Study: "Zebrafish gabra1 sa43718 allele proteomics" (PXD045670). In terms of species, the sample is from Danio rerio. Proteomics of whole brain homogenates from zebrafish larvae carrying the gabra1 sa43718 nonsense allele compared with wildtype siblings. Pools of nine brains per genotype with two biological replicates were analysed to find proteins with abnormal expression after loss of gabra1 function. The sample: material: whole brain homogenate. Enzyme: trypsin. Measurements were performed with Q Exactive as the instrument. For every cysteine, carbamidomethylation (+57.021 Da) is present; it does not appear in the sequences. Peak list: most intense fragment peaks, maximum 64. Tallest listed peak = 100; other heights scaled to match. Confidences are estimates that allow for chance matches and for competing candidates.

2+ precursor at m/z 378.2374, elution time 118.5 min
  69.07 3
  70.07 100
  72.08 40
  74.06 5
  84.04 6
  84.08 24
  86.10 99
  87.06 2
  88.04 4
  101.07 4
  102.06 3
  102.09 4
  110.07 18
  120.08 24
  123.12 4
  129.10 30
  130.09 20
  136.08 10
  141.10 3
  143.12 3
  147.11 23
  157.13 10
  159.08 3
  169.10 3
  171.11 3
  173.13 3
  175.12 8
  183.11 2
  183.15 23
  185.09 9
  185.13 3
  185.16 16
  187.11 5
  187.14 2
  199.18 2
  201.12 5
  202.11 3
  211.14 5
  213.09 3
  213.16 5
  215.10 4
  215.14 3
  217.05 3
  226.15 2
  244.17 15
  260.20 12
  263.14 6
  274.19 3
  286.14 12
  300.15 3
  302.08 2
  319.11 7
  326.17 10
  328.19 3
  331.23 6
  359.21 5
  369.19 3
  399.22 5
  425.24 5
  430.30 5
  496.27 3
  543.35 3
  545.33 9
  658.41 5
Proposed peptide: PLDVALK (good)
Monoisotopic mass: 754.4589 Da
Error: +1.8 ppm
Matched intensity: 70%
Backbone bonds with an ion: 6 of 6
Order taken from the database: none
Annotated peaks: 70.07: immonium P, 72.08: immonium V, 84.08: immonium K-NH3, 86.10: immonium L/I, 88.04: immonium D, 129.10: y1-H2O, 130.09: y1-NH3, 143.12: int. VA-CO, 147.11: y1, 157.13: int. AL-CO, 171.11: int. VA, 183.15: a2, 185.13: int. AL, 187.11: int. DV-CO, 211.14: b2, 215.10: int. DV, 260.20: y2, 286.14: int. DVA, 326.17: b3, 328.19: int. LDV, 331.23: y3, 399.22: int. LDVA, 425.24: b4, 430.30: y4, 496.27: b5, 545.33: y5, 658.41: y6